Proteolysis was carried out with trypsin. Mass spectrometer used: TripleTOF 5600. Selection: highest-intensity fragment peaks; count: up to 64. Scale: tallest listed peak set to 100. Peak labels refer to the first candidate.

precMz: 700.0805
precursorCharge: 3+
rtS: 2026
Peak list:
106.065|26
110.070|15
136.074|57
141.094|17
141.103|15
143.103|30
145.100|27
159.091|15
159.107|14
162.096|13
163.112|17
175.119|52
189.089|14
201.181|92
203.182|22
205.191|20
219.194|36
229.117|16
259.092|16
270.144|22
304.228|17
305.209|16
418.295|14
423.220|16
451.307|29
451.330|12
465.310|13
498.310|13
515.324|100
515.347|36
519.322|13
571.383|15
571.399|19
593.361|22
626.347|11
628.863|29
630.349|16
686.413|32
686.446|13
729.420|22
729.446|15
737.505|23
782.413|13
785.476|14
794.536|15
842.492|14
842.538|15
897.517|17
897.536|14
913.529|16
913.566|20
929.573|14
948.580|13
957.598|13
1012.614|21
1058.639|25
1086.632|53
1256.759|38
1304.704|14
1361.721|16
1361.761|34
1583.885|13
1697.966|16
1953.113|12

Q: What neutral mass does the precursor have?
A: 2097.220 Da. Working: subtract the proton mass 1.00728 from the m/z, then multiply by 3.

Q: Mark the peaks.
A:
175.119	y(1)+
515.324	y(4)+
630.349	y(5)+
729.420	y(6)+
913.529	y(8)+
1012.614	y(9)+
1304.704	y(11)+
1361.761	y(12)+
737.505	b(1)+
794.536	b(2)+
957.598	b(3)+
1086.632	b(4)+
593.361	b(5)++
1256.759	b(6)+
1697.966	b(10)+
498.310	y(4)-NH3+
897.517	b(11)-NH3++
1058.639	a(4)+
136.074	Y immonium

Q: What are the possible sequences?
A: (itraq8)-K(itraq8)GYEVAIVDNLIR
Certainty: 99%

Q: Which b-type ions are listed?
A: b1, b2, b3, b4, b5, b6 and b10.

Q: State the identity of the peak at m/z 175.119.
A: m/z 175.119 is labelled y(1)+, which refers to the last residue (R), charge 1+.